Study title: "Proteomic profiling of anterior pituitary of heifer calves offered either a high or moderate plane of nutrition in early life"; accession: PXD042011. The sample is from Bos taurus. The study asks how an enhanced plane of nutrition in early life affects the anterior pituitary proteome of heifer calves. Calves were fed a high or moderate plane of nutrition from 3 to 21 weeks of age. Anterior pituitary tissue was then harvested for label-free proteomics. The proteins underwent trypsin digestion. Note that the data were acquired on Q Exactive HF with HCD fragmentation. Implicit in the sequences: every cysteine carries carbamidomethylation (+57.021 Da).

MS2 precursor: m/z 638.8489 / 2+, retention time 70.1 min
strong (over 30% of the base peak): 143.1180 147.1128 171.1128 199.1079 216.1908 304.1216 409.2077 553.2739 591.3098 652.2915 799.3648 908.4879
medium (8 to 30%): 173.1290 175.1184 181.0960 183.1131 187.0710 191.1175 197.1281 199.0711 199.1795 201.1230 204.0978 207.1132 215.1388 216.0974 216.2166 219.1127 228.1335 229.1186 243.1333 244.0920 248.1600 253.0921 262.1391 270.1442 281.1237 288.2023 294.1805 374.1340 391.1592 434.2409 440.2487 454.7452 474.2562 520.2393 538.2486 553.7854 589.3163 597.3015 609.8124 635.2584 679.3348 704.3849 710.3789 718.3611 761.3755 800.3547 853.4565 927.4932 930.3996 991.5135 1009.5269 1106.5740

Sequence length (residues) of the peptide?
It has 11 residues.

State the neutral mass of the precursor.
Evaluating 2 × (m/z − 1.00728) gives 1275.683 Da.

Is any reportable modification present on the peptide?
No modification to report.

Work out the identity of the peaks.
a2 at 143.1180; y1 at 147.1128; b2 at 171.1128; y2 at 248.1600; y3 at 434.2409; y7^2+ at 454.7452; y4 at 597.3015; y5 at 710.3789; y7 at 908.4879; y8-18 at 991.5135; y8 at 1009.5269; y9 at 1106.5740

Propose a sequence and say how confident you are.
GLPTPTLYWTK
How sure: 99%

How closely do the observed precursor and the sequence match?
The deviation from the calculated m/z of 638.8504 is -2.4 ppm.

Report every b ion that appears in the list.
b2.

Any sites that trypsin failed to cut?
Missed sites: 0.